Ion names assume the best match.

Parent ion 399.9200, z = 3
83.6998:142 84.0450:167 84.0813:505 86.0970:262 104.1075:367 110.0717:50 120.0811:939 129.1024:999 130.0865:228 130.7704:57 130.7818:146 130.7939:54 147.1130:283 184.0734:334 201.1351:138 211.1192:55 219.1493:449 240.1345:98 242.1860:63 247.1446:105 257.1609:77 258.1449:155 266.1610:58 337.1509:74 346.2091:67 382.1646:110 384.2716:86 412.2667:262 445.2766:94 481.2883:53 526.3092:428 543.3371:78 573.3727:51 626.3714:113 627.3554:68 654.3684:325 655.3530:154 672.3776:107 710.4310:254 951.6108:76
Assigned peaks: y(1) +K 147.1130 | y(3) +AQ 346.2091 | y(4) +V 445.2766 | y(5) +K 573.3727 | y(6) +H 710.4310 | y(8) +LK 951.6108 | b(2) +FV 247.1446 | y(1)-18 129.1024 | y(1)-17 130.0865 | y(2)-18 257.1609 | y(2)-17 258.1449 | a(2) 219.1493 | immonium Q-17 84.0450 | immonium K-17 84.0813 | immonium L/I 86.0970 | immonium H 110.0717 | immonium F 120.0811
Peptide call: FVLKHKVAQK
Certainty: near certain
Modified residues: none | Elemental formula: C57H96N16O12 | Precursor error: -1.0 ppm | Bonds covered: 6 of 9 | Protein match: Translocon-associated protein subunit gamma (SSR3, Q9UNL2) | Residues the ladder does not order: F1-V2, L3-K4, A8-Q9

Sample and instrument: The sample originates from Homo sapiens. Conditions of this sample: material: leukemic blasts; clinical group: acute myeloid leukemia; extract: MHC class I peptides. Undigested sample; no protease applied. Tandem mass spectra were obtained on Q Exactive HF.